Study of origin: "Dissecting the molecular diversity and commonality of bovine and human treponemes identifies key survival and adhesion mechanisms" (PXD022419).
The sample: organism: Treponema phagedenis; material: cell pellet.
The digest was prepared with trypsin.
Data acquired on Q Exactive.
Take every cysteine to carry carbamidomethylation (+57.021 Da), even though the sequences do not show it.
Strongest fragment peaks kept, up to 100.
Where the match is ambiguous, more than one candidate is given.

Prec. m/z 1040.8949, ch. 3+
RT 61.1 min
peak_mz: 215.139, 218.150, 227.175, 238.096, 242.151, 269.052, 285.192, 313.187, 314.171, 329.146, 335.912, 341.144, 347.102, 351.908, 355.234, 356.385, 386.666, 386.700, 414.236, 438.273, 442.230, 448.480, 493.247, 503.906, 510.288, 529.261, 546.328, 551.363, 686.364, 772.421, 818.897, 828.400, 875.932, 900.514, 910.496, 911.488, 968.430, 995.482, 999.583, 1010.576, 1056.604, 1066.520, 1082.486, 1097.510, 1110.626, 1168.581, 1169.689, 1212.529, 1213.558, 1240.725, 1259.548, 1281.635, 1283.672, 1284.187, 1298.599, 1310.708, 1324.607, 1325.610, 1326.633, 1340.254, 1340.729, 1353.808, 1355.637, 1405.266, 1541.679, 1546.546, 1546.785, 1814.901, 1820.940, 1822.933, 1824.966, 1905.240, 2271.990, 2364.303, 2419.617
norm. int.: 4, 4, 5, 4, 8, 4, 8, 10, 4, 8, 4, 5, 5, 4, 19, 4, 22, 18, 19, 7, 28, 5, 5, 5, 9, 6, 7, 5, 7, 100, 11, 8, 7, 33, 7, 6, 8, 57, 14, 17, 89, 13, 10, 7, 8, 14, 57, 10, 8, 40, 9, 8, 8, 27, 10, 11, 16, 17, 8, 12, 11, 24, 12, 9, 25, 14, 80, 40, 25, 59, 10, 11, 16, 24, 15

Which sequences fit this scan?
GAAIELSDGSTVHSDITILAIGVKPENTLAK - 0.98

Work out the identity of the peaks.
y2 at 218.150 | internal AIG at 242.151 | a4 at 285.192 | b4 at 313.187 | internal AIE at 314.171 | internal PEN at 341.144 | internal LAIG at 355.234 | a5 at 414.236 | b5 at 442.230 | y5 at 546.328 | y7 at 772.421 | b17-H2O^2+ at 818.897 | y8 at 900.514 | y9 at 999.583 | y19^2+ at 1010.576 | y10 at 1056.604 | y21^2+ at 1110.626 | y11 at 1169.689 | y12 at 1240.725 | y13 at 1353.808 | y23 at 2364.303

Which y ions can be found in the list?
y2, y5, y7, y8, y9, y10, y11, y12, y13, y19, y21 and y23.